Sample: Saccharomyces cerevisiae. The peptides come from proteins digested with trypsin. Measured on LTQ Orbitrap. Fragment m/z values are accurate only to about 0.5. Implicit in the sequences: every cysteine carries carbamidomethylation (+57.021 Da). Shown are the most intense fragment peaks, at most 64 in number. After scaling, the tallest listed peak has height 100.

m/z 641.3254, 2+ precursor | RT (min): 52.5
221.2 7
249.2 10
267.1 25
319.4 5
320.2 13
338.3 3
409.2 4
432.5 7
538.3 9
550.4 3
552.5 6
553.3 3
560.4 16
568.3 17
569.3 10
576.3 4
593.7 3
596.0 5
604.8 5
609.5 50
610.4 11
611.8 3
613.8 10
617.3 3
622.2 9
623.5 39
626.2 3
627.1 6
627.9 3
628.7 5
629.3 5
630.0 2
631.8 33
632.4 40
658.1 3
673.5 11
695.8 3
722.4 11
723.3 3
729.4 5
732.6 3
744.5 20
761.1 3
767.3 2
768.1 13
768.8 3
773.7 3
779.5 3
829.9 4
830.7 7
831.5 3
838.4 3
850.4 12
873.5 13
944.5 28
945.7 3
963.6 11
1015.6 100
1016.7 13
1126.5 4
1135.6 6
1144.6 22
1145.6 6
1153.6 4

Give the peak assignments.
[(560.4, "y6"), (673.5, "y7"), (744.5, "y8"), (873.5, "y9"), (944.5, "y10"), (1015.6, "y11"), (1144.6, "y12"), (267.1, "b2"), (338.3, "b3"), (409.2, "b4"), (538.3, "b5"), (609.5, "b6"), (722.4, "b7"), (779.5, "b8"), (850.4, "b9"), (963.6, "b10"), (1135.6, "b12"), (568.3, "b12^2"), (1126.5, "y12-H2O"), (249.2, "b2-H2O"), (320.2, "b3-H2O"), (632.4, "parent-H2O^2"), (610.4, "b6 M+1"), (723.3, "b7 M+1"), (945.7, "y10 M+1"), (1016.7, "y11 M+1"), (1145.6, "y12 M+1")]

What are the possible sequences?
1. HEAAEALGALGDK - confident

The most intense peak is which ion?
Ion: y11. m/z: 1015.6. Corresponds to the last 11 residues (AAEALGALGDK), charge 1+.

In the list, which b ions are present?
b2, b3, b4, b5, b6, b7, b8, b9, b10 and b12.

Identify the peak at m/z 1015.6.
The signal at m/z 1015.6 corresponds to y11, namely the last 11 residues (AAEALGALGDK), charge 1+.